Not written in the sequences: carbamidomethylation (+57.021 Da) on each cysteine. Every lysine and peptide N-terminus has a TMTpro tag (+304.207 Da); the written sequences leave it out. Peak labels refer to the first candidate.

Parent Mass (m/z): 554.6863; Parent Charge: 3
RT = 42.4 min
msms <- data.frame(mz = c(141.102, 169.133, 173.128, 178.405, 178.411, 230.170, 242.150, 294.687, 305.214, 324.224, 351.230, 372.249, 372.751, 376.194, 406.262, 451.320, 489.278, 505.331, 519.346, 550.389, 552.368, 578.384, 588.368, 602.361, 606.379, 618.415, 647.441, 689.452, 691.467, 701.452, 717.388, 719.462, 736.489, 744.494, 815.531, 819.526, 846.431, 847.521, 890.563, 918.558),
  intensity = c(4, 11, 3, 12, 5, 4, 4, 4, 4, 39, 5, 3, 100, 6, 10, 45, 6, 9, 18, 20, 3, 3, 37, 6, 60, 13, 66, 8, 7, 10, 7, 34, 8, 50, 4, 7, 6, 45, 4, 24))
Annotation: y1 +K (451.320); y2 +V (550.389); y3 +P (647.441); y3++ (324.224); y4 +P (744.494); y4++ (372.751); y5 +A (815.531); b1 +T (406.262); b2 +L (519.346); b3 +S (606.379); b4 +L (719.462); b5 +Q (847.521); b6 +A (918.558); b3-H2O (588.368); b4-H2O (701.452); a3 (578.384); a4 (691.467); a5 (819.526); a6 (890.563); internal LQ (242.150); tag ion (305.214)
Proposed sequence: TLSLQAPPVK (confidence 99%)
Formula: C64[13C]14H134N14[15N]4O20; Monoisotopic mass: 1661.0373 Da; Mass error: -0.1 ppm; Cleavages seen: 9 of 9; Order not fixed by the main ion series: none

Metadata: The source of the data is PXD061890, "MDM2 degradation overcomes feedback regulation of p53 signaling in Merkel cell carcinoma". The sample was obtained from Homo sapiens. Digestion of the proteins employed trypsin. Precursors were fragmented using HCD; instrument: Orbitrap Fusion Lumos.